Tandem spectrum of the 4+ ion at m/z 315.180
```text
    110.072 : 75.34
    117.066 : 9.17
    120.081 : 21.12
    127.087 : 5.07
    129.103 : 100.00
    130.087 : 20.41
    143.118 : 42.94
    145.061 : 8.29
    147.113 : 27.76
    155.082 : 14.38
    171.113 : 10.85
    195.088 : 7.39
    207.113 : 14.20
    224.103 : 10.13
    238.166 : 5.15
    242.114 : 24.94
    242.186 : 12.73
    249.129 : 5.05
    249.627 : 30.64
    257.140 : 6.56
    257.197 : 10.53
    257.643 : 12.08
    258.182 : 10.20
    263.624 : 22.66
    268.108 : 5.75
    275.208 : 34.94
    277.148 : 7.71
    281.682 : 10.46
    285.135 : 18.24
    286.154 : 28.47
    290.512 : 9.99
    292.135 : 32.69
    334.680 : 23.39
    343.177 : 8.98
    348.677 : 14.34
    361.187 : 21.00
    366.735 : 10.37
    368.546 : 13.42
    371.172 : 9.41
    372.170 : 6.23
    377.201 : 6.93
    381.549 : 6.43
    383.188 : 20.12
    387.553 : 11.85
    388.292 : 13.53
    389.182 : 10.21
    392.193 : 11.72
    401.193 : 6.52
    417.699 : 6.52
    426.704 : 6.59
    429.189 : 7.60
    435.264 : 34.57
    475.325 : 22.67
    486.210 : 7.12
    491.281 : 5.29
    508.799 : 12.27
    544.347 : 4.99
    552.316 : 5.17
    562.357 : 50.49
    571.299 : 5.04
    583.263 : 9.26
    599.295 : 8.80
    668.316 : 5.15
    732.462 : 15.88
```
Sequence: PGSFHGLSSLKK
Certainty: 0.99
PTMs: none
Elemental formula: C57H92N16O16
Matched intensity: 82%
Cleavages seen: 11 of 11
Taxon: Homo sapiens
Measured neutral mass: 1256.691 Da
Fragment matches: Imm-H = 110.072, GS-CO internal = 117.066, Imm-F = 120.081, a2 = 127.087, y1-H2O = 129.103, y1-NH3 = 130.087, GL-CO internal = 143.118, GS internal = 145.061, y1 = 147.113, b2 = 155.082, GL internal = 171.113, HG internal = 195.088, b3-H2O = 224.103, y4²⁺ = 238.166, b3 = 242.114, LK internal = 242.186, FH-CO internal = 257.140, y2-H2O = 257.197, y2-NH3 = 258.182, b5²⁺ = 263.624, y2 = 275.208, y5²⁺ = 281.682, FH internal = 285.135, y8³⁺ = 290.512, b6²⁺ = 292.135, b7²⁺ = 348.677, a4 = 361.187, y7²⁺ = 366.735, y10³⁺ = 368.546, b4-H2O = 371.172, SFH internal = 372.170, b8-H2O²⁺ = 383.188, y11³⁺ = 387.553, y3 = 388.292, b4 = 389.182, b8²⁺ = 392.193, b9-H2O²⁺ = 426.704, GSFH internal = 429.189, y8²⁺ = 435.264, y4 = 475.325, y9²⁺ = 508.799, y5-H2O = 544.347, y10²⁺ = 552.316, y5 = 562.357, b6 = 583.263, y7 = 732.462

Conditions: The sample analysed here came from Homo sapiens. Digest: trypsin. Fragmentation | HCD.